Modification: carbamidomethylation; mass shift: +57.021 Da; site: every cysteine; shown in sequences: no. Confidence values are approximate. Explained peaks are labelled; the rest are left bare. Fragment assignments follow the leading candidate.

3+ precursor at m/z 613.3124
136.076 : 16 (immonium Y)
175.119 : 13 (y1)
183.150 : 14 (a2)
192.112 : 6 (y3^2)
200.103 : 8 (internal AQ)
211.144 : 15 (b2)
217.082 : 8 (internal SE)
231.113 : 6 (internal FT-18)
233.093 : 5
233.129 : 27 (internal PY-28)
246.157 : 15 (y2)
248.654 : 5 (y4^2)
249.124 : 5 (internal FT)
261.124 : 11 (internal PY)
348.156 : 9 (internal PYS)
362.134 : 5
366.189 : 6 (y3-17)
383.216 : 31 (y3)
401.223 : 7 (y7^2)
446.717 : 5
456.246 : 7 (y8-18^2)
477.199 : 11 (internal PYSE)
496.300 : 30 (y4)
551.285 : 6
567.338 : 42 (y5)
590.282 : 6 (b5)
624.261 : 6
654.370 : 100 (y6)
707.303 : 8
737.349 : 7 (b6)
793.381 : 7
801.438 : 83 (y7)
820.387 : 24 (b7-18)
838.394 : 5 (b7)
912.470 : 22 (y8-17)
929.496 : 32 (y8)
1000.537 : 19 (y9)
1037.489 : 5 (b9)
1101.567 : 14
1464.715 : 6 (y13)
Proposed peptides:
* LPYSEFTAQFSALHAR (0.99)
Molecular formula: C85H124N22O24
Cleavages seen: 13 of 15
Protein match: Biotin carboxylase (SMACR_09567, A0A8S8ZG96)
Organism: Sordaria macrospora
Measured neutral mass: 1836.915 Da

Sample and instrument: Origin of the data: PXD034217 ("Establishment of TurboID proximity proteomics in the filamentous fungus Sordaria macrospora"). The sample analysed here came from Sordaria macrospora. Sample conditions: material: mycelium; medium: Sordaria Westergaard's medium with 50 nM biotin and 40 mg/L arginine; time: 4 days growth; treatment: biotin boost 10 µM, 30 min; extract: biotin affinity purification (Strep-Tactin). The proteins were cleaved with trypsin. Which instrument? Q Exactive HF. Multiply charged fragments may be listed at their singly charged m/z, since the data were charge-deconvoluted.